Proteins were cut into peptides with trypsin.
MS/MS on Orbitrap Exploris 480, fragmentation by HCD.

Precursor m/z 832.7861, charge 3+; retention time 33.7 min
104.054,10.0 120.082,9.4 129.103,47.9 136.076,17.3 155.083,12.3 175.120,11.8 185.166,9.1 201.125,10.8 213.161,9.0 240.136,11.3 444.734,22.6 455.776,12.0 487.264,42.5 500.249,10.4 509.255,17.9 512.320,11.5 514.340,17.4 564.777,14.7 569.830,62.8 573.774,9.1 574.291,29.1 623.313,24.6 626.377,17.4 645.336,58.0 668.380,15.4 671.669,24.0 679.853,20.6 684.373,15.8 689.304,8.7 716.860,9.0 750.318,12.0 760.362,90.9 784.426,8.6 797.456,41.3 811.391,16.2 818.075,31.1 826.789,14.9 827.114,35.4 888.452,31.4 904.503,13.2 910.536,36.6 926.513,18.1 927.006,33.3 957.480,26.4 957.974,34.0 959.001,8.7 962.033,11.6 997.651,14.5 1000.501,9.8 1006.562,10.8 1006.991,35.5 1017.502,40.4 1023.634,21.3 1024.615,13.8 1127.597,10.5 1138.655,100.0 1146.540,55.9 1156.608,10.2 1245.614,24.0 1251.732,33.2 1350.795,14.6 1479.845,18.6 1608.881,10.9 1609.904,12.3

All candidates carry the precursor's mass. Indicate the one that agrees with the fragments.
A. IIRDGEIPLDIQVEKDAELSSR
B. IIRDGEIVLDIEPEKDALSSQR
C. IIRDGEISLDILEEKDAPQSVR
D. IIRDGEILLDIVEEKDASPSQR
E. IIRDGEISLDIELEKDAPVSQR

Choice D (IIRDGEILLDIVEEKDASPSQR). Matched b and y ions per candidate: 3 for A, 3 for B, 3 for C, 29 for D and 3 for E.

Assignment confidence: almost certain
Peaks accounted for:
- 175.12: y1
- 185.17: int. IV-CO
- 213.16: int. IV
- 444.73: y8(2+)
- 455.78: b8(2+)
- 487.26: y4
- 500.25: y9-H2O(2+)
- 509.26: y9(2+)
- 512.32: b9(2+)
- 564.78: y10-H2O(2+)
- 569.83: b10(2+)
- 573.77: y10(2+)
- 574.29: y5
- 623.31: y11(2+)
- 626.38: b11(2+)
- 645.34: y6
- 679.85: y12(2+)
- 684.37: b6
- 760.36: y7
- 797.46: b7
- 826.79: precursor-H2O(3+)
- 827.11: precursor-NH3(3+)
- 888.45: y8
- 910.54: b8
- 926.51: b16(2+)
- 927.01: b16(2+) iso1
- 962.03: b17(2+)
- 1017.50: y9
- 1023.63: b9
- 1138.66: b10
- 1146.54: y10
- 1245.61: y11
- 1251.73: b11
- 1350.80: b12
- 1479.85: b13
- 1608.88: b14